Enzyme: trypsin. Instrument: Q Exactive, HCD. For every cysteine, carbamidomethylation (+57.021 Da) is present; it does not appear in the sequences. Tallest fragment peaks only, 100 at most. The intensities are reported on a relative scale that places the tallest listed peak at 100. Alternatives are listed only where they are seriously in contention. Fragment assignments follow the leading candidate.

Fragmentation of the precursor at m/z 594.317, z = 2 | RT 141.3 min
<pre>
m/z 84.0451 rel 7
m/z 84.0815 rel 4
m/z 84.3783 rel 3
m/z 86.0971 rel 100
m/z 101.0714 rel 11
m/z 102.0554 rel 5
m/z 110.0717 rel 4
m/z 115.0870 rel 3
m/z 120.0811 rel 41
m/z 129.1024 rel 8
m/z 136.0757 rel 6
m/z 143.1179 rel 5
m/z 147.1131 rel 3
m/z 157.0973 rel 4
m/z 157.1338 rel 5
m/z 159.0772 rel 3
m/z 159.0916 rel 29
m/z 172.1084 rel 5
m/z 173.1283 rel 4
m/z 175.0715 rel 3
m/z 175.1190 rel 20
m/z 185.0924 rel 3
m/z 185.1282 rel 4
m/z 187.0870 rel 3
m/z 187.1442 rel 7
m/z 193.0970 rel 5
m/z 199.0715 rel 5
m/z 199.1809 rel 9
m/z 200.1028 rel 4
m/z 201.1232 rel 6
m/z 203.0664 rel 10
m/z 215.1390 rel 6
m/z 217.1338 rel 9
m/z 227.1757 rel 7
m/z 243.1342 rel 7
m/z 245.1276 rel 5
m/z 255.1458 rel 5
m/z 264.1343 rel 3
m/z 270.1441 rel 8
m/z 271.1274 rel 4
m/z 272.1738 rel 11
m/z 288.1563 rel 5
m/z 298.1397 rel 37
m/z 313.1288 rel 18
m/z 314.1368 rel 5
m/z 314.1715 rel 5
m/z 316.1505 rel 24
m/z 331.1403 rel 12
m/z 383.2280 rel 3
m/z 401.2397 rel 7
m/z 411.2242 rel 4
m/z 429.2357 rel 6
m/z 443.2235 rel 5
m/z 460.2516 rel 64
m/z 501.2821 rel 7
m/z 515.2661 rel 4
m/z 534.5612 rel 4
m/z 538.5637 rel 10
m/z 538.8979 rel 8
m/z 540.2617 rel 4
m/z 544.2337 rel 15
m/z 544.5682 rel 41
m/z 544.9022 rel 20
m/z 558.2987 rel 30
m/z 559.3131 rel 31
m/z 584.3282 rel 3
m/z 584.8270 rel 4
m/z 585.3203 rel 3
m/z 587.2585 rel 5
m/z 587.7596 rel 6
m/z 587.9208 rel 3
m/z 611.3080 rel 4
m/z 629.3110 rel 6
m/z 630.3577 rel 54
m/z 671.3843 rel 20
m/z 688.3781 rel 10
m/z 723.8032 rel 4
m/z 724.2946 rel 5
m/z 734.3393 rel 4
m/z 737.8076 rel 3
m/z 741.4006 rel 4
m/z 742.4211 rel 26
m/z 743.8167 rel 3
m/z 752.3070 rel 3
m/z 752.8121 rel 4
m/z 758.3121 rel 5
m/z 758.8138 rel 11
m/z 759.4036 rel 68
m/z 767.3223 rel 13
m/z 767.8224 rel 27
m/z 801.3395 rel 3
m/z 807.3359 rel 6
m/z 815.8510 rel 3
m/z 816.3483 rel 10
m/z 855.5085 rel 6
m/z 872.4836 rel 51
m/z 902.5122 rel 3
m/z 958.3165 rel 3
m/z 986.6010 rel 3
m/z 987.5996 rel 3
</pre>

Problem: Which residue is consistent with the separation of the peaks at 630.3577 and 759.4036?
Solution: Observed 129.0459, residue mass 129.0426, matched to glutamate (E).

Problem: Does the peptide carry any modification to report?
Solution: Yes. Mods: deamidation on N1.

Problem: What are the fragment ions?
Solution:
- y1, 175.1190
- y4, 460.2516
- y6, 630.3577
- y7, 759.4036
- y8, 872.4836
- b2, 203.0664
- b3, 316.1505
- b4, 429.2357
- b6, 629.3110
- y2-NH3, 245.1276
- y4-NH3, 443.2235
- b3-H2O, 298.1397
- b4-H2O, 411.2242
- b5-H2O, 540.2617
- b6-H2O, 611.3080
- a2, 175.0715
- a3, 288.1563
- a4, 401.2397
- int SI-CO, 173.1283
- int IL-CO, 199.1809
- int SI, 201.1232
- int LE-CO, 215.1390
- int IL, 227.1757
- int LE, 243.1342
- int LEA, 314.1715
- imm(E-H2O), 84.0451
- imm(L/I), 86.0971
- imm(E), 102.0554

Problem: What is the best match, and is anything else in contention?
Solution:
* N(+0.98)SILEAVPTSR	secure, 99%

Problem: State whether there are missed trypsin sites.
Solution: No missed cleavages.